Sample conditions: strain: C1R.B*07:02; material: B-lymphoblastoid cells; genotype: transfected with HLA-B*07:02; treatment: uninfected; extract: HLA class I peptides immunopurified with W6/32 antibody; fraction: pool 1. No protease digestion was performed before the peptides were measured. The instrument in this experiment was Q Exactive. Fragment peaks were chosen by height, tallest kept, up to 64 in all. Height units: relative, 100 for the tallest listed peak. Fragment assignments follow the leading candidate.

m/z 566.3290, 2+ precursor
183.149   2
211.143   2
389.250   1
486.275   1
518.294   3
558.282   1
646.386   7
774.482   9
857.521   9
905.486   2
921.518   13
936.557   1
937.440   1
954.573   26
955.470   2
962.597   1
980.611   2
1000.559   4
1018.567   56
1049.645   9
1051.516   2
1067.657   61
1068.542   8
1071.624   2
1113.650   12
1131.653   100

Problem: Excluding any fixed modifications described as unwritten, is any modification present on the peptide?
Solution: Yes. Modification entry: oxidation on M3.

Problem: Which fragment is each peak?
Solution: [(389.25, "y3+ +RTL"), (518.29, "y4+ +E"), (646.39, "y5+ +K"), (774.48, "y6+ +K"), (921.52, "y7+ +M[Oxidation]"), (1018.57, "y8+ +P"), (211.14, "b2+ +LP"), (486.28, "b4+ +M[Oxidation]K"), (1000.56, "b8+"), (857.52, "y7-CH4SO+"), (954.57, "y8-CH4SO+"), (936.56, "b8-CH4SO+"), (183.15, "a2+"), (1131.65, "prec+")]

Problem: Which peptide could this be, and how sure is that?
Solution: LPM[Oxidation]KKERTL
ID confidence: high
Next best: none in contention

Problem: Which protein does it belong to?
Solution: Ubiquitin carboxyl-terminal hydrolase 15 (USP15, Q9Y4E8), residues 468 to 476.

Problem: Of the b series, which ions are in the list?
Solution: b2, b4 and b8.